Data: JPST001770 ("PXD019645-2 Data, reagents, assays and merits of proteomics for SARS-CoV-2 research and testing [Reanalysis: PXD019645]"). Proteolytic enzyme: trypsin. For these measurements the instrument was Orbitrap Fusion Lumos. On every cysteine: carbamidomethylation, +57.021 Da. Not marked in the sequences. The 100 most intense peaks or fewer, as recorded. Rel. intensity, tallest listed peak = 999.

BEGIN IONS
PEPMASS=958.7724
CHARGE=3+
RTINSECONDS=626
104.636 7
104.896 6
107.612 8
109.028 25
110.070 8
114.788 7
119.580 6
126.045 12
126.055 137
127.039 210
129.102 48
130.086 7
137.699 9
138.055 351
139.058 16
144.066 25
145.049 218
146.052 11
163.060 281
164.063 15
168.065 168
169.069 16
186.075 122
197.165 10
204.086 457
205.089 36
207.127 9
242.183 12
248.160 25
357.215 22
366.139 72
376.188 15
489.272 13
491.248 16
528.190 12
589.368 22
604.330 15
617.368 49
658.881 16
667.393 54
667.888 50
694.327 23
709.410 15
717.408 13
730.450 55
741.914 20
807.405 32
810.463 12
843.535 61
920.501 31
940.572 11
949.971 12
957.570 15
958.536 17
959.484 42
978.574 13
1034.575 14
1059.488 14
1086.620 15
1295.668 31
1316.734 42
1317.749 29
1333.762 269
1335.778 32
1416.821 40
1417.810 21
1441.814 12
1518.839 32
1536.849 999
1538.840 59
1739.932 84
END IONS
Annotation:
1536.849: Y1
204.086: oxonium HexNAc
138.055: oxonium HexNAc fragment
1333.762: Y0
168.065: oxonium HexNAc-2H2O
186.075: oxonium HexNAc-H2O
1739.932: Y2
366.139: oxonium HexHexNAc
843.535: b7
730.450: b6
667.393: Y0++
617.368: b5
129.102: y1-H2O
205.089: oxonium HexNAc 13C
248.160: y2
144.066: oxonium HexNAc fragment
357.215: b3
589.368: a5
169.069: oxonium HexNAc-2H2O 13C
491.248: y4
139.058: oxonium HexNAc fragment 13C
1086.620: b9
376.188: internal LDF
604.330: y5
489.272: internal LDFI
717.408: y6
242.183: b2
528.190: oxonium Hex2HexNAc
Best candidate: KLDFIILN(+1540.53)ETK
Probability: 90%
Molecular formula: C120H200N16O63; Precursor error: +0.5 ppm; Intensity explained: 65%; Bonds covered: 6 of 10; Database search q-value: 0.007; Order taken from the database: K1-L2, F4-I5, N8-E9, T10-K11